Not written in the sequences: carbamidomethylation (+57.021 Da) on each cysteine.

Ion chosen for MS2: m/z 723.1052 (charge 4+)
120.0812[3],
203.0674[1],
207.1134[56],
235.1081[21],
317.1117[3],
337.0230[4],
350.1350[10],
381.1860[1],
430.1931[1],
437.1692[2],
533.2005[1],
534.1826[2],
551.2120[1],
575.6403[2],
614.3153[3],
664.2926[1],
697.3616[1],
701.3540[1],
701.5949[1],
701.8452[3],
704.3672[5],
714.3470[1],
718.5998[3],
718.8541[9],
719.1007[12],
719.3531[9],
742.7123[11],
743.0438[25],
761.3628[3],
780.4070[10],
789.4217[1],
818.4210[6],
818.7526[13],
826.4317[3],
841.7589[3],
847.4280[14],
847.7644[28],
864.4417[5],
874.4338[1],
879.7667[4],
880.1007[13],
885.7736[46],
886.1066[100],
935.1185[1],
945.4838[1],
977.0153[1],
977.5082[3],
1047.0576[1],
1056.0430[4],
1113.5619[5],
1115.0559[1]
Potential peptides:
- SFDSNLDGTLDFKEYVIALHM[Oxidation]TTAGK, probability 90%
Molecular formula: C128H197N31O43S
Explained intensity: 91%
Species: Homo sapiens
Precursor neutral mass: 2888.392 Da
Residues whose order the peaks leave open: S1-F2, G8-T9, L10-D11, K13-I17, H20-K26
Ion assignments: y7 761.36 | y7++ 381.19 | y8 874.43 | y9 945.48 | y14++ 789.42 | y15+++ 575.64 | y17++ 977.02 | y19++ 1056.04 | y19+++ 704.37 | y20++ 1113.56 | y20+++ 742.71 | y21+++ 780.41 | y22+++ 818.42 | y23+++ 847.43 | y24+++ 885.77 | b2 235.11 | b3 350.14 | b4 437.17 | b5 551.21 | b6 664.29 | y7-CH4SO 697.36 | y19-H2O++ 1047.06 | b5-H2O 533.20 | b5-NH3 534.18 | a2 207.11 | precursor-H2O++++ 718.60 | precursor-NH3++++ 718.85 | internal DS 203.07 | internal DSN 317.11 | internal DSNL 430.19 | F immonium 120.08 | precursor-NH3++++ isotope 719.10 | precursor-NH3++++ 2nd isotope 719.35 | y20+++ isotope 743.04 | y22+++ isotope 818.75 | y23+++ isotope 847.76 | y24+++ isotope 886.11 | y17++ isotope 977.51

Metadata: The sample is from Homo sapiens. Enzyme used for proteolysis: trypsin. Fragmentation was done with HCD.